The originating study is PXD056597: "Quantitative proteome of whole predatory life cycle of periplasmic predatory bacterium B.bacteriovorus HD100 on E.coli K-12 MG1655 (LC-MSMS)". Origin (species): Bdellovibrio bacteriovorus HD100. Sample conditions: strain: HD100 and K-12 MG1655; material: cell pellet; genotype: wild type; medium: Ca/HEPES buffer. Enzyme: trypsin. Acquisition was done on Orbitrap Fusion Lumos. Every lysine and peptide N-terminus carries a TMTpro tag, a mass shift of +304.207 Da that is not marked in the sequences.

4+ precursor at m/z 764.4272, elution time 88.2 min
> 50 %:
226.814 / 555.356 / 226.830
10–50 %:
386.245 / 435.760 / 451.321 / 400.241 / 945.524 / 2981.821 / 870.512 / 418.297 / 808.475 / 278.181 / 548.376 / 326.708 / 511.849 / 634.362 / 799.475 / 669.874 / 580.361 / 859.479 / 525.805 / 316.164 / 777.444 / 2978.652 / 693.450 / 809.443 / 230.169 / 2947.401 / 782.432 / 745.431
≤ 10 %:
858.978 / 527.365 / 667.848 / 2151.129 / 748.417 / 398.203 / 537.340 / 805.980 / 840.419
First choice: LHPFAPTAQAVGLIEM(ox)IHDLEK (prob. 99%)
Error: -2.4 ppm; Matched intensity: 58%; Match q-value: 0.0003; Source protein: Glycine dehydrogenase (decarboxylating) (gcvP, Q6MPZ6); Residues: 530-551; Measured neutral mass: 3053.680 Da; Order taken from the database: P6-Q9, G12-I14, E15-I17
Labelled peaks: 278.181 (b2^2), 316.164 (internal-PFA), 326.708 (b3^2), 398.203 (internal-PTAQ), 400.241 (b4^2), 418.297 (b1), 435.760 (b5^2), 451.321 (y1), 525.805 (b7-H2O^2), 527.365 (a2), 537.340 (b2-H2O), 555.356 (b2), 580.361 (y2), 634.362 (b9^2), 667.848 (y8^2), 669.874 (b10^2), 693.450 (y3), 777.444 (y11-CH4SO^2), 799.475 (b4), 808.475 (y4), 809.443 (y11^2), 858.978 (y12^2), 859.479 (y12^2 isotope), 870.512 (b5), 945.524 (y5)